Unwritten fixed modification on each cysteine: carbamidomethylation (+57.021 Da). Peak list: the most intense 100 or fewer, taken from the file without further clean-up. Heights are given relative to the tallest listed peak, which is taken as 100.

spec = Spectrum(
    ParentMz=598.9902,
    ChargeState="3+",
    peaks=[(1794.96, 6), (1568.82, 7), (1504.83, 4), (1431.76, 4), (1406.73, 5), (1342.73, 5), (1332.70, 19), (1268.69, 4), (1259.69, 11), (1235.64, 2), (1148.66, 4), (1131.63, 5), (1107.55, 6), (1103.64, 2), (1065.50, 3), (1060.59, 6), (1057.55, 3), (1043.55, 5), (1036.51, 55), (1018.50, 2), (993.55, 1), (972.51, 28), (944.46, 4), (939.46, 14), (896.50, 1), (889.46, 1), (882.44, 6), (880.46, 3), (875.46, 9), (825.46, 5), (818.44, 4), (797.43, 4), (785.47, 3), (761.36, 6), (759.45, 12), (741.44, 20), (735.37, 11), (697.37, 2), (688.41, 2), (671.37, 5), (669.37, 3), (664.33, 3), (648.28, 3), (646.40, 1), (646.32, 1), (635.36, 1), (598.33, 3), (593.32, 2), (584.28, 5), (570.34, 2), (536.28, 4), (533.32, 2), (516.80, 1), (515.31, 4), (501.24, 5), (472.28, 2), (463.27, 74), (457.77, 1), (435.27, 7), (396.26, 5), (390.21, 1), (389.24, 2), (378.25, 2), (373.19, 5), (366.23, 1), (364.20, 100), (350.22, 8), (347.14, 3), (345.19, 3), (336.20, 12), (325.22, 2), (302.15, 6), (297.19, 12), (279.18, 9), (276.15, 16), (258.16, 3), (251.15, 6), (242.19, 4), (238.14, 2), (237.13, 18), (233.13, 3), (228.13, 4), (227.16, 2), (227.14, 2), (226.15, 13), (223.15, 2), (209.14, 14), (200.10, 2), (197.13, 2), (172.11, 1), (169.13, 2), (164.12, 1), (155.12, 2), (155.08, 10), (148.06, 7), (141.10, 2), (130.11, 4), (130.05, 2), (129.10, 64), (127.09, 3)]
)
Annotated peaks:
148.06,y1 +E
276.15,y2 +K
389.24,y3 +L
536.28,y4 +M[Oxidation]
664.33,y5 +Q
735.37,y6 +A
882.44,y7 +F
939.46,y8 +G
1036.51,y9 +P
1107.55,y10 +A
1235.64,y11 +K
1332.70,y12 +P
1431.76,y13 +V
1568.82,y14 +H
227.14,b2 +[Acetyl]-AL
364.20,b3 +H
463.27,b4 +V
688.41,b6 +PK
759.45,b7 +A
1060.59,b10 +PGF
1131.63,b11 +A
1259.69,b12 +Q
1406.73,b13 +M[Oxidation]
130.05,y1-H2O
472.28,y4-CH4SO
646.32,y5-H2O
671.37,y6-CH4SO
818.44,y7-CH4SO
875.46,y8-CH4SO
972.51,y9-CH4SO
1018.50,y9-H2O
1043.55,y10-CH4SO
1268.69,y12-CH4SO
1504.83,y14-CH4SO
741.44,b7-H2O
896.50,b9-NH3
1342.73,b13-CH4SO
336.20,a3
435.27,a4
1103.64,a11
1794.96,precursor
127.09,int. PG-CO
155.08,int. PG
169.13,int. VP-CO
172.11,int. AQ-CO
197.13,int. VP
200.10,int. AQ
209.14,int. HV-CO
223.15,int. LH-CO
226.15,int. PK
237.13,int. HV
242.19,int. LK
251.15,int. LH
297.19,int. PKA
302.15,int. PGF
325.22,int. VPK
347.14,int. AQM[Oxidation]
350.22,int. LHV
373.19,int. APGF
396.26,int. VPKA
501.24,int. PGFAQ
598.33,int. PKAPGF
648.28,int. PGFAQM[Oxidation]
227.16,int. PK M+1
238.14,int. HV M+1
Interpretation: [Acetyl]-ALHVPKAPGFAQM[Oxidation]LKE 0.99
Modified residues: acetylation on the N-terminus and oxidation on M13
Theoretical neutral mass: 1793.9498 Da
Bond coverage: 14 of 15
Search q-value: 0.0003
Residues the ladder does not order: A1-L2

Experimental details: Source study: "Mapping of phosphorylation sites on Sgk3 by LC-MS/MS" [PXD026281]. Sample source (organism): Homo sapiens. The study maps phosphorylation sites on recombinant human Sgk3 kinase purified from two expression hosts, insect Sf9 cells and human HEK 293T cells, to check stimulation loop, turn motif and hydrophobic motif phosphorylation. Each purified protein was digested with GluC and analysed by LC-MS/MS. Sample details: strain: HEK 293T cells (expression host); material: purified recombinant Sgk3 protein; extract: GluC digest. The digest was prepared with Glu-C. MS instrument: Q Exactive. Note that fragments of known charge are reported as if singly charged.